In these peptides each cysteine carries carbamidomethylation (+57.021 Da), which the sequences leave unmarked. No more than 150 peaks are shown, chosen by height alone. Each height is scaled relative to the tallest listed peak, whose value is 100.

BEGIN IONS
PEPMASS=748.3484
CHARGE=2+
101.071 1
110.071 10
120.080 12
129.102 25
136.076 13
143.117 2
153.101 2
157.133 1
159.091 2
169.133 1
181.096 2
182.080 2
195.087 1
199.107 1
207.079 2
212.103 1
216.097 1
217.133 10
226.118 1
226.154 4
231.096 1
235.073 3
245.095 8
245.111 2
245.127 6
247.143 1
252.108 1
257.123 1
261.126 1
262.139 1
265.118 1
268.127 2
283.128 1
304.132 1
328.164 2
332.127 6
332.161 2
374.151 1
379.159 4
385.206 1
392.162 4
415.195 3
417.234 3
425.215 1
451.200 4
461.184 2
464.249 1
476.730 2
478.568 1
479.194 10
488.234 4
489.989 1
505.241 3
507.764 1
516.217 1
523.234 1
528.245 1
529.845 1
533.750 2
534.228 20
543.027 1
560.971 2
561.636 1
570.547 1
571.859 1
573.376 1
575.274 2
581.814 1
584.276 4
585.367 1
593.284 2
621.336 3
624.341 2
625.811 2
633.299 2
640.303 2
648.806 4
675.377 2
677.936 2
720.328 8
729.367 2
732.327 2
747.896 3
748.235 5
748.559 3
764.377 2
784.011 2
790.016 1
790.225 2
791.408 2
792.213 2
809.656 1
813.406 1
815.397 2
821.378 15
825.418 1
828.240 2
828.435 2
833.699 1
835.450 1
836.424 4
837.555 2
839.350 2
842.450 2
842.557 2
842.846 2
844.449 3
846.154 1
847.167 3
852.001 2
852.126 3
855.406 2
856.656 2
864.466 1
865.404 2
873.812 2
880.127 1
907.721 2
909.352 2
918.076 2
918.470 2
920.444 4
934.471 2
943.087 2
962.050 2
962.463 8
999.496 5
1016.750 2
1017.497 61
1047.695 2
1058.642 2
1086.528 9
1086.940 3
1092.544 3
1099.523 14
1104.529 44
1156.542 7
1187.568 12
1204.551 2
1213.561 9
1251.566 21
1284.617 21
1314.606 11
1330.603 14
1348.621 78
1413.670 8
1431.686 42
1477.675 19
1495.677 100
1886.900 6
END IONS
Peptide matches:
1. FPM[+15.9949]SPVTSVHGGTY (0.99)
Calculated monoisotopic mass: 1494.6813 Da; Mass error: +0.6 ppm; Share of listed intensity explained: 68%; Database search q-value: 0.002
Peaks accounted for: 110.071: H immonium; 120.080: F immonium; 136.076: Y immonium; 182.080: y(1); 195.087: int(HG); 207.079: int(M[+15.9949]S-CO); 216.097: int(GGT); 217.133: a(2); 235.073: int(M[+15.9949]S); 245.095: int(PM[+15.9949]); 245.127: b(2); 252.108: int(HGG); 265.118: y(2)-H2O; 283.128: y(2); 328.164: b(3)-CH4SO; 332.127: int(PM[+15.9949]S); 374.151: b(3)-H2O; 379.159: y(4)-H2O; 385.206: int(SPVT); 392.162: b(3); 415.195: b(4)-CH4SO; 425.215: int(TSVH); 451.200: a(4); 461.184: b(4)-H2O; 479.194: b(4); 516.217: y(5)-H2O; 528.245: int(PM[+15.9949]SPV); 534.228: y(5); 621.336: int(PVTSVH); 633.299: y(6); 648.806: b(13)-H2O++; 720.328: y(7); 821.378: y(8); 920.444: y(9); 934.471: a(9); 962.463: b(9); 999.496: y(10)-H2O; 1017.497: y(10); 1086.528: y(11)-H2O; 1092.544: b(11)-CH4SO; 1099.523: b(10); 1104.529: y(11); 1156.542: b(11); 1187.568: y(12)-CH4SO; 1213.561: b(12); 1251.566: y(12); 1284.617: y(13)-CH4SO; 1314.606: b(13); 1330.603: y(13)-H2O; 1348.621: y(13); 1495.677: prec

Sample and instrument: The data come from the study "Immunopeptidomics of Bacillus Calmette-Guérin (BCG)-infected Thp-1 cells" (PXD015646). The sample: organism: Homo sapiens infected with Mycobacterium bovis BCG; strain: THP-1; material: macrophage-like cells (PMA-differentiated); treatment: infection with BCG-GFP; extract: HLA class I-bound peptides (W6/32 immunoprecipitation); fraction: pooled even HPLC fractions. Which protease was used? None; the peptides were measured undigested. Spectrometer: Orbitrap Fusion Lumos.